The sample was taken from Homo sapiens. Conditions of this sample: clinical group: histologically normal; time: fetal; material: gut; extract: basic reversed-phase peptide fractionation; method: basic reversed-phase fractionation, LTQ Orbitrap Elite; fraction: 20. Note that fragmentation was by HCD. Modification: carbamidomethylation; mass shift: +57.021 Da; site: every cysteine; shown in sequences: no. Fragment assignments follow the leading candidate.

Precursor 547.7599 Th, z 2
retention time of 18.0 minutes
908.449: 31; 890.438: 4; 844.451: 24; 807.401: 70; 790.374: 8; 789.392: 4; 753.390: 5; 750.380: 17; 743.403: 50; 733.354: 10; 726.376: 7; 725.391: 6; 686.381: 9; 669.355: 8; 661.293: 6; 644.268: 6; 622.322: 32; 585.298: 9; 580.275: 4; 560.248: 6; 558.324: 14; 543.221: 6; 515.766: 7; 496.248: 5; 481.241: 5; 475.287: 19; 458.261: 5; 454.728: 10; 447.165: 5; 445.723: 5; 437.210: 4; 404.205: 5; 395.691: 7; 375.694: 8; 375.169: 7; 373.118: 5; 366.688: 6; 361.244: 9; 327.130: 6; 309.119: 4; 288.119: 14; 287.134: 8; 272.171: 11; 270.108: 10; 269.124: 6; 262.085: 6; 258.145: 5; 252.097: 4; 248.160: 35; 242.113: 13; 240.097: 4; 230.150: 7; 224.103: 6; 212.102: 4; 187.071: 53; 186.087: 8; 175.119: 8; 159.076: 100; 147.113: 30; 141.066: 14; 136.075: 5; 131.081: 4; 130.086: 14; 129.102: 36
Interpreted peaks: 129.10 = y1-H2O | 130.09 = y1-NH3 | 147.11 = y1 | 159.08 = a2 | 186.09 = GQ internal | 187.07 = b2 | 230.15 = y2-H2O | 248.16 = y2 | 262.09 = M[+15.9949]N internal | 269.12 = TGQ-H2O internal | 270.11 = b3-H2O | 287.13 = TGQ internal | 288.12 = b3 | 327.13 = b4-H2O | 361.24 = y3 | 366.69 = y6-H2O(2+) | 375.17 = M[+15.9949]NL internal | 375.69 = y6(2+) | 395.69 = y7-NH3(2+) | 404.21 = y7(2+) | 445.72 = y8-H2O(2+) | 447.17 = GQM[+15.9949]N internal | 454.73 = y8(2+) | 458.26 = y4-NH3 | 475.29 = y4 | 481.24 = y9-H2O(2+) | 558.32 = y5-CH4SO | 622.32 = y5 | 686.38 = y6-CH4SO | 733.35 = y6-NH3 | 743.40 = y7-CH4SO | 750.38 = y6 | 789.39 = y7-H2O | 790.37 = y7-NH3 | 807.40 = y7 | 844.45 = y8-CH4SO | 890.44 = y8-H2O | 908.45 = y8
Leading candidate: DATGQM[+15.9949]NLTK (high, 99%)
Bonds covered: 8 of 9
Protein's organism: Homo sapiens
Observed mass: 1093.505 Da
Order taken from the database: D1-A2